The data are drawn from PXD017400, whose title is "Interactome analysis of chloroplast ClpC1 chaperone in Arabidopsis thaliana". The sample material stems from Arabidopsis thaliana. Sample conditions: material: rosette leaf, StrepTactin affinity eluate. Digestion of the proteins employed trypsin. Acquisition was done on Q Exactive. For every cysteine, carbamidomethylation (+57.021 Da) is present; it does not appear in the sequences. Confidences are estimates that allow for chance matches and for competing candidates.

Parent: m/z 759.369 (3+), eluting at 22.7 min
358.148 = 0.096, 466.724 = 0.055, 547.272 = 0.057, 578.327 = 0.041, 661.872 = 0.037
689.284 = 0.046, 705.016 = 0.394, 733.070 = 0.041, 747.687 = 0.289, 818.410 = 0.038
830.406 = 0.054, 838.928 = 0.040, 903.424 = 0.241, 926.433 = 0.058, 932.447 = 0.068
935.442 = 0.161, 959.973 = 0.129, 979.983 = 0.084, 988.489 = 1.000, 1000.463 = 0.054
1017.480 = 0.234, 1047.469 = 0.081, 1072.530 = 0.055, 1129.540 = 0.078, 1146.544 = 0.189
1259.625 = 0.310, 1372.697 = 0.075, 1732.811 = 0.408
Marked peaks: y5 547.272 | y7 818.410 | y8 932.447 | y8^2 466.724 | y9 1047.469 | y10 1146.544 | y11 1259.625 | y12 1372.697 | y16^2 903.424 | y17^2 959.973 | y18^2 988.489 | y19^3 705.016 | b3 358.148 | b9 1017.480 | y18-NH3^2 979.983 | b9-NH3 1000.463
Candidates:
#1 YHGLGNDFILVDNRDSSEPK, probability 99%
PTMs: none; Molecular formula: C99H150N28O34; Theoretical neutral mass: 2275.0869 Da; Matched intensity: 70%; Backbone bonds with an ion: 11 of 19; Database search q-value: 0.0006; Stretches of unproven order: G5-F8, R14-D15, S16-K20